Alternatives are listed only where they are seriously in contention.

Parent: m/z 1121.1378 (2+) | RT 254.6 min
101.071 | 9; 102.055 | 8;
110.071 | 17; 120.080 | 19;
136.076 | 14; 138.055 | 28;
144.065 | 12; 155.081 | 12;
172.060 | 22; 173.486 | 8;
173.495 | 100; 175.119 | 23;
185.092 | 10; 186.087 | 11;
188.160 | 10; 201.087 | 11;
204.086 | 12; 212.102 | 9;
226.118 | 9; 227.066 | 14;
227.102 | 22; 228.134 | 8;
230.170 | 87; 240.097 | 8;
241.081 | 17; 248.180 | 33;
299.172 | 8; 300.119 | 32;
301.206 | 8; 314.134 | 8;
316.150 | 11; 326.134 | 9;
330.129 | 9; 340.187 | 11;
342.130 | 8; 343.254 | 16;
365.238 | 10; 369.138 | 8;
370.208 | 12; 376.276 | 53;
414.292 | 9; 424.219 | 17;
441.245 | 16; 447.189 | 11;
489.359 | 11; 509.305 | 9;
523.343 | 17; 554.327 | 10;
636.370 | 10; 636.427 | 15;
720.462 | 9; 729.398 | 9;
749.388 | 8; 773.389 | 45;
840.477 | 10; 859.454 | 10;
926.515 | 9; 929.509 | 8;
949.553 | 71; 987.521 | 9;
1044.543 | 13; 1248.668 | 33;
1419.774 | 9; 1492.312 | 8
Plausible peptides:
- IAAANLVGIGLPSDPSELFK[TMT6plex]	very likely, 90%
Theoretical neutral mass: 2240.2619 Da | Mass error: -0.4 ppm | Share of listed intensity explained: 38% | Measured neutral mass: 2240.261 Da
Ion assignments:
230.170  cleaved tag
949.553  y6
376.276  y1
1248.668  y9
300.119  int. PSD
120.080  F immonium
523.343  y2
424.219  b5-NH3
441.245  b5
636.427  y3
370.208  int. AANL
636.370  b7-NH3
554.327  b6
102.055  E immonium
314.134  int. PSE
299.172  int. ANL
228.134  int. GIG

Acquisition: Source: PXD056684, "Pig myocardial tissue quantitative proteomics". Organism(s): Sus scrofa domesticus. Myocardial proteins were digested with trypsin on 30K filters and labelled with TMT10plex. Peptides were separated on a 50 cm C18 nano-column with a 300 min gradient and analysed on an Orbitrap Fusion by DDA with HCD fragmentation. The sample: strain: Large White; material: myocardial tissue. The protein sample was treated with trypsin for digestion. Fragmentation: HCD; instrument: Orbitrap Fusion.